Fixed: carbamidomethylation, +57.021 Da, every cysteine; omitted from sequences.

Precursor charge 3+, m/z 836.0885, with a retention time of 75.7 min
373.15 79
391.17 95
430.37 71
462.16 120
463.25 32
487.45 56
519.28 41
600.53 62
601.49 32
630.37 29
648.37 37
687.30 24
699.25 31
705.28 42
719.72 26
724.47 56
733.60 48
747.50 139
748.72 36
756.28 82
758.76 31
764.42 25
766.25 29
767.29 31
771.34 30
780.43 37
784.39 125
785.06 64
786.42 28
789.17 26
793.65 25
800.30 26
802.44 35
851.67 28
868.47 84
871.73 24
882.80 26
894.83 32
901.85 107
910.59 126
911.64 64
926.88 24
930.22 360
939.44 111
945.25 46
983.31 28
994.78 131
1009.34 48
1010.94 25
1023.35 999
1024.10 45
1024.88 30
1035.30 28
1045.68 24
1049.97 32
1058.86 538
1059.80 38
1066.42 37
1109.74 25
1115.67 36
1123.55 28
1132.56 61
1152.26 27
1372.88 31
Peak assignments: b3 391.17; y4 430.37; b4 462.16; b4 M+1 463.25; y5 487.45; b5 519.28; y6 600.53; y6 M+1 601.49; b6-H2O 630.37; b6 648.37; b7-H2O 687.30; b7 705.28; y7 747.50; y14 2+ 756.28; y15 2+ 784.39; b8 868.47; y17 2+ 901.85; y8 910.59; y8 M+1 911.64; y18 2+ 930.22; b9 939.44; y19 2+ 994.78; y20 2+ 1023.35; y21 2+ 1058.86
Possible identities: {"[+27.9949]-NTFAGEGYAGLSDTALYFIGGIIK": "probable"}
Modified residues: formylation on the N-terminus
Theoretical neutral mass: 2505.2428 Da
Mass error: +0.4 ppm
Backbone bonds with an ion: 13 of 23
Precursor neutral mass: 2505.244 Da
Order not fixed by the main ion series: N1-F3, L11-L16, G21-K24

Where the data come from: The proteins had been digested by trypsin. Low-resolution MS/MS; allow 0.5 m/z on fragment masses.